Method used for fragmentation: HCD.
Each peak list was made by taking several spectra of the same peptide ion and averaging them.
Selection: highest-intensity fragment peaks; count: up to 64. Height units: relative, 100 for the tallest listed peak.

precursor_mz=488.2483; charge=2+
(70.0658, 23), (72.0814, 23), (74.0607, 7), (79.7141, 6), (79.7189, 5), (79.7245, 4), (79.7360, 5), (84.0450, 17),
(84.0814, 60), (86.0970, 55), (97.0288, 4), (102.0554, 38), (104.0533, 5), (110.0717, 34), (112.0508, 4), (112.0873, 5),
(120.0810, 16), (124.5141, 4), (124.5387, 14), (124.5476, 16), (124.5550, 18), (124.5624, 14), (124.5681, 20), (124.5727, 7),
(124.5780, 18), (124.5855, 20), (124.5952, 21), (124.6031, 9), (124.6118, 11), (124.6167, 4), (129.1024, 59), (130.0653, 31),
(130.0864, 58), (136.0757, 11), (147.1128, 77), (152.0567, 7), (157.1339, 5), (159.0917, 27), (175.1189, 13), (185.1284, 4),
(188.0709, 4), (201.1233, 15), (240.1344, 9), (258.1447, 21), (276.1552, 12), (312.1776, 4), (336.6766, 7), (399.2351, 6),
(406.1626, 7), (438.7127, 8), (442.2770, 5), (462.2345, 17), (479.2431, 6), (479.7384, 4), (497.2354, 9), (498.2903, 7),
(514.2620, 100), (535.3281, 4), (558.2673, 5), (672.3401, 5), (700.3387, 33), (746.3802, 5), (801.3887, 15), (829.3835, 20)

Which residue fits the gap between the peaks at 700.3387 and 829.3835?
That is a gap of 129.0448, so it matches glutamate (E) (residue mass 129.0426).

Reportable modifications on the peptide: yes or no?
No modifications to list.

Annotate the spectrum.
84.0450: immonium E-H2O; 84.0814: immonium K-NH3; 86.0970: immonium L/I; 102.0554: immonium E; 112.0873: immonium R-NH3; 129.1024: y(1)-H2O+; 130.0864: y(1)-NH3+; 147.1128: y(1)+; 159.0917: immonium W; 258.1447: y(2)-H2O+; 276.1552: y(2)+; 399.2351: b(3)+; 462.2345: y(3)+; 479.2431: precursor-H2O++; 479.7384: precursor-NH3++; 497.2354: b(4)-NH3+; 514.2620: b(4)+; 672.3401: y(5)-H2O+; 700.3387: b(5)+; 801.3887: a(6)+; 829.3835: b(6)+

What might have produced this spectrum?
RELDWEK 0.98

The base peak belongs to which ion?
The peak at m/z 514.2620 is the ion b(4)+, which here means the first 4 residues (RELD), charge 1+.

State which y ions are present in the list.
y1, y2 and y3.

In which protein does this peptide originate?
Histidine biosynthesis bifunctional protein HisIE (hisI, P06989), residues 8 to 14.